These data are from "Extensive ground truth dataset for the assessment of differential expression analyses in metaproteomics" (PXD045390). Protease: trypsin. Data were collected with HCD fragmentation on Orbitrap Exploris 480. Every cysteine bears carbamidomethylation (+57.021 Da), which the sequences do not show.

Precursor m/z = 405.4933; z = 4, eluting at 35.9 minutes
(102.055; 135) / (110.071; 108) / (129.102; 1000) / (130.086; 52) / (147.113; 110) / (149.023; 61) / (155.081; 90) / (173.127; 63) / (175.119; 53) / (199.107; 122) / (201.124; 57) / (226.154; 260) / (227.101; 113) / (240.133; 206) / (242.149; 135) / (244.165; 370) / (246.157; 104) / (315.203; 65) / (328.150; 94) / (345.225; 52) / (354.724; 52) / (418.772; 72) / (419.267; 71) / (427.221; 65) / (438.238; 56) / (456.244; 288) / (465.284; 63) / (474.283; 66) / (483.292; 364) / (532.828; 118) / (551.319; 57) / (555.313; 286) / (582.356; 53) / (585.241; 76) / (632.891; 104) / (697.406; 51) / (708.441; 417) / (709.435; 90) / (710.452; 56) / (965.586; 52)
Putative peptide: KPETVVEKPKPAAPK
Confidence: confident, 99%
Other candidates: none close
PTMs: none | Formula: C74H127N19O21 | Calculated mass: 1617.9454 Da | Mass error: -0.8 ppm | Intensity explained: 86% | Cleavages seen: 11 of 14 | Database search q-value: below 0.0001 | Precursor neutral mass: 1617.944 Da | Residues the ladder does not order: K1-P2, P9-K10, P11-A12
Fragment ions:
ion	m/z
y(1)-H2O	129.102
y(7)	708.441
y(2)	244.165
y(5)	483.292
b(4)	456.244
b(5)	555.313
b(2)	226.154
internal PAA	240.133
imm E	102.055
y(5)^2+	242.149
internal PE-CO	199.107
y(10)^2+	532.828
internal PE	227.101
y(1)	147.113
y(12)^2+	632.891
internal PET	328.150
y(8)^2+	418.772
y(9)-H2O^2+	474.283
y(3)	315.203
internal PETV	427.221
internal PKPAA	465.284
internal TV-CO	173.127
internal TV	201.124
b(4)-H2O	438.238
y(11)^2+	582.356
y(1)-NH3	130.086
y(9)	965.586
y(7)^2+	354.724
y(13)^2+	697.406